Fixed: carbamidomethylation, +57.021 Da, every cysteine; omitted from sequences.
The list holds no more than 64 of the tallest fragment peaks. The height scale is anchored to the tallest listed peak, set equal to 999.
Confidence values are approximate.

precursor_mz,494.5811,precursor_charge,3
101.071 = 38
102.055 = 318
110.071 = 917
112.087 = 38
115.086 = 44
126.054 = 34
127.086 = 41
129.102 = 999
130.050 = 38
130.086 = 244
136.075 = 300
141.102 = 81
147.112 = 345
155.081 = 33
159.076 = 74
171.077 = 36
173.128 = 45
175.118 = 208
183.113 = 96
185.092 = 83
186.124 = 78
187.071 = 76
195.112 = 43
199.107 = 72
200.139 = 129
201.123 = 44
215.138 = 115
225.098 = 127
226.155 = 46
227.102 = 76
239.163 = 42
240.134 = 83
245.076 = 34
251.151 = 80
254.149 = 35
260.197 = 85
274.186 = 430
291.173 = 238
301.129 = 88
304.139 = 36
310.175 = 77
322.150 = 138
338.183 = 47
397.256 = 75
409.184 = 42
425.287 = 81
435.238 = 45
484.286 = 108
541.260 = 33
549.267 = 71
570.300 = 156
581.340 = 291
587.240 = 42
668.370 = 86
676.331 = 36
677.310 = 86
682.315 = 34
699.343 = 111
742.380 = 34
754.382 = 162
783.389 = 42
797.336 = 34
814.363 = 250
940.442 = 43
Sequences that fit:
1. NLRGEEDSPSHIK: 99%
Formula: C61H100N20O23
Calculated monoisotopic mass: 1480.7270 Da
Measured neutral mass: 1480.721 Da
Order not shown by the fragments: N1-E5
Explained peaks:
102.06 immonium E
110.07 immonium H
112.09 immonium R-NH3
129.10 y_1-H2O
130.09 y_1-NH3
147.11 y_1
200.14 a_2
260.20 y_2
291.17 y_5^2+
304.14 PSH-H2O internal
322.15 PSH internal
338.18 SHI internal
397.26 y_3
409.18 SPSH internal
484.29 y_4
570.30 b_5
581.34 y_5
668.37 y_6
682.32 b_6-NH3
699.34 b_6
783.39 y_7
797.34 b_7-NH3
814.36 b_7

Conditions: The sample derives from Homo sapiens. The protein sample was treated with trypsin for digestion. These are HCD spectra.